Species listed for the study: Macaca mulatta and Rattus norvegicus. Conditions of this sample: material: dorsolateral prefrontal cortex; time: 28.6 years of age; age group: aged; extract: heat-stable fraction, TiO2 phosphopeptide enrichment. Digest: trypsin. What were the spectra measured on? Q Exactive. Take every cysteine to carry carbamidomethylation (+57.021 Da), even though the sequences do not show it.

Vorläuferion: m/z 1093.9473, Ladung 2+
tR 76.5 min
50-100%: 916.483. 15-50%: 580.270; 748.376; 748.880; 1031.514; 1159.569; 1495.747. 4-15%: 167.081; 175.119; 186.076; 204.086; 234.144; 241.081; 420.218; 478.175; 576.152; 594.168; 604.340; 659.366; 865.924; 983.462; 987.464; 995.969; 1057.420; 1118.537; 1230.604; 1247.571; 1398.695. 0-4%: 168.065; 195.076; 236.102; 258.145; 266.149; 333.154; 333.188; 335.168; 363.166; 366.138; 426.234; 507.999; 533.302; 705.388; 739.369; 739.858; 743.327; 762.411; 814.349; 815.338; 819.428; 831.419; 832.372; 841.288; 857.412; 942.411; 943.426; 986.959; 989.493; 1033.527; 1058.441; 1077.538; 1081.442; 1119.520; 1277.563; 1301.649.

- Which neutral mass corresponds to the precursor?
  Subtract 1.00728 from the m/z and multiply the result by 2: 2185.880 Da.

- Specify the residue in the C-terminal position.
  R, that is, arginine.

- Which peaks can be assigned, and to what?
  y1 +R 175.119
y3 +SA 333.188
y4 +S 420.218
y5 +L 533.302
y6 +A 604.340
y7 +T 705.388
y8 +G 762.411
y9 +G 819.428
y10 +P 916.483
y11 +D 1031.514
y12 +Q 1159.569
y13 +A 1230.604
y14 +A 1301.649
y15 +P 1398.695
y16 +P 1495.747
y16^2 748.376
y16-18^2 739.369
y16-17^2 739.858
y18-98^2 831.419
b5-98 594.168
internal PPA 266.149
internal PPAAQD 580.270
y16^2 13C 748.880

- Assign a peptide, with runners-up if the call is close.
  EMS[Phospho]PS[Phospho]PPAAQDPGGTALSSAR (99%)

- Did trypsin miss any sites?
  No missed cleavages.